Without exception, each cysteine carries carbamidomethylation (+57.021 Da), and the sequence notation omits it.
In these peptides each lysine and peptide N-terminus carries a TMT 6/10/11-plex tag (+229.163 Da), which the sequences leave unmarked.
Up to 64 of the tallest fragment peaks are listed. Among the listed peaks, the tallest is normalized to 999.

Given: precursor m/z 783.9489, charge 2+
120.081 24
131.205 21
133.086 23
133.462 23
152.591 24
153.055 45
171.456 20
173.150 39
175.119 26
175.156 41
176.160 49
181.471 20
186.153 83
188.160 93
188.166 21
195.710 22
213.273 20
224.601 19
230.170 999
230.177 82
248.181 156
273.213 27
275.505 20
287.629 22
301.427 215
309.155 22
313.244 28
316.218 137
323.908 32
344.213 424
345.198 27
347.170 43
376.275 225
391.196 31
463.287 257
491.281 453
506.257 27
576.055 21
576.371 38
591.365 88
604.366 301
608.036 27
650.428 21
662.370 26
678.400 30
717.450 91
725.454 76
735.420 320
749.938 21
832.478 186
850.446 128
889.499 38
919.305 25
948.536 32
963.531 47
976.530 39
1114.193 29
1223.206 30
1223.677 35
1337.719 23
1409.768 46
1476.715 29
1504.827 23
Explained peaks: 120.081 -> imm(F) | 230.170 -> tag ion | 316.218 -> a1+ | 344.213 -> b1+ | 376.275 -> y1+ | 463.287 -> a2+ | 491.281 -> b2+ | 576.371 -> a3+ | 591.365 -> y3+ | 604.366 -> b3+ | 678.400 -> y4+ | 717.450 -> b4+ | 735.420 -> y5+ | 832.478 -> b5+ | 850.446 -> y6+ | 889.499 -> b6+ | 948.536 -> a7+ | 963.531 -> y7+ | 976.530 -> b7+ | 1223.677 -> y9+
Match: NFLLN[Deamidated]GSSQK
ID confidence: confident, 99%
Alternative assignments: none close
PTMs: deamidation on N5; Chemical formula: C64[13C]8H117N15[15N]2O21; Explained intensity: 69%; Bond coverage: 8 of 9; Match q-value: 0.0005; From protein: Transmembrane protein 132B (Tmem132b, F7BAB2); Residues: 982-991; Neutral mass: 1565.883 Da

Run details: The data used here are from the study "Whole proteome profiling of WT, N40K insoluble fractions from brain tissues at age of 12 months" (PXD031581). Source organism: Mus musculus. Experimental condition: run type: fraction series; material: hippocampus; time: 12 months of age; extract: RIPA-insoluble fraction (8 M urea, 2% SDS); tmt mix: wild type and N40K transgenic; fraction: 25. Protease used: trypsin. Acquired on Q Exactive HF with HCD.